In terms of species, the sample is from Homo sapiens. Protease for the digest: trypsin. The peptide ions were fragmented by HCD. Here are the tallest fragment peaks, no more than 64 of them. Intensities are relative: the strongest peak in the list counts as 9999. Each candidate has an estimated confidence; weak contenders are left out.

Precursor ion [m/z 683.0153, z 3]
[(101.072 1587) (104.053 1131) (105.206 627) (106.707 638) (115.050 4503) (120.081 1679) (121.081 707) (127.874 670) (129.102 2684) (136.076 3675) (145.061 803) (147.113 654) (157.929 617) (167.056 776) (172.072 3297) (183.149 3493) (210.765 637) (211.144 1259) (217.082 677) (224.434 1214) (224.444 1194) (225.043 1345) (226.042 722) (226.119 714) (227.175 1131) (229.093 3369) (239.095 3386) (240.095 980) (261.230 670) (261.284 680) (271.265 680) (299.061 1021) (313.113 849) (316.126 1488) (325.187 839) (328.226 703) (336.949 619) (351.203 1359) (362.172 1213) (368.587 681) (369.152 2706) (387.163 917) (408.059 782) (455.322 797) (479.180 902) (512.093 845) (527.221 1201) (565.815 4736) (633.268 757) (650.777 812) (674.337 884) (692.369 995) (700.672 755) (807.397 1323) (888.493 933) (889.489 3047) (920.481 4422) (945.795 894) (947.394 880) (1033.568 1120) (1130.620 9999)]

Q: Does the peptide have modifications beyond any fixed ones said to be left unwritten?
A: Yes, this peptide carries carbamylation on the N-terminus.

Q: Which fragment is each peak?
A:
- imm Q, 101.072
- imm M, 104.053
- b1, 115.050
- imm F, 120.081
- y1-H2O, 129.102
- int(GS), 145.061
- y1, 147.113
- b2, 172.072
- int(PL-CO), 183.149
- int(PL), 211.144
- int(QP), 226.119
- int(LL), 227.175
- b3, 229.093
- b4, 316.126
- y3, 351.203
- b5-H2O, 369.152
- b5, 387.163
- b7-H2O, 527.221
- y10²⁺, 565.815
- y6, 692.369
- y7, 807.397
- y8, 920.481
- y9, 1033.568
- y10, 1130.620

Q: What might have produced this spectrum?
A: {"(+43.01)-AGGSASAMLQPLLDNQVGFK": "99%"}

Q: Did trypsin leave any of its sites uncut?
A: Zero.